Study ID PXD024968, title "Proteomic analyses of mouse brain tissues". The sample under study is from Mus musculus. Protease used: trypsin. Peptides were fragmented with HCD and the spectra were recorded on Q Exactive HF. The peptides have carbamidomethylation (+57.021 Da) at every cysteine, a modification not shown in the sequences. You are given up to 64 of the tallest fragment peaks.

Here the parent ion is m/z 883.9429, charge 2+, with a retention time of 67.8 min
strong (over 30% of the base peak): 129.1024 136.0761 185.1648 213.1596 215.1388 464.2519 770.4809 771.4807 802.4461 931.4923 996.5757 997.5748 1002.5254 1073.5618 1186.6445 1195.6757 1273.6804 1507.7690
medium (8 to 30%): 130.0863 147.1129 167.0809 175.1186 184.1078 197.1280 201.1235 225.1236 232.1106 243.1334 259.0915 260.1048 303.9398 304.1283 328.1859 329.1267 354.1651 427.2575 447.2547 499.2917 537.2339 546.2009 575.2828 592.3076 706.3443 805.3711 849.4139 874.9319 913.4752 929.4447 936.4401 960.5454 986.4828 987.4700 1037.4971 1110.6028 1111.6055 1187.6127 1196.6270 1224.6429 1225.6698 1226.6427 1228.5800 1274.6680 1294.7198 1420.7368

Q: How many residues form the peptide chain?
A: Residue count: 16.

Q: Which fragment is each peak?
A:
m/z 129.1024: y1-H2O
m/z 130.0863: y1-NH3
m/z 136.0761: immonium Y
m/z 147.1129: y1
m/z 232.1106: a2
m/z 260.1048: b2
m/z 329.1267: b3-H2O
m/z 464.2519: y4
m/z 575.2828: y5-NH3
m/z 592.3076: y5
m/z 802.4461: y7
m/z 874.9319: p-H2O++
m/z 913.4752: y8-H2O
m/z 931.4923: y8
m/z 1002.5254: y9
m/z 1073.5618: y10
m/z 1186.6445: y11
m/z 1273.6804: y12
m/z 1420.7368: y13
m/z 1507.7690: y14

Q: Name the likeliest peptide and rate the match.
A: QMSFSLAAEPIQGPYK [near certain, 98%]

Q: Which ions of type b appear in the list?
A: b2.

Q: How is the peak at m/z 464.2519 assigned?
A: You are looking at y4 at m/z 464.2519, which corresponds to the last 4 residues (GPYK), charge 1+.

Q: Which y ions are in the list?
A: y1, y4, y5, y7, y8, y9, y10, y11, y12, y13 and y14.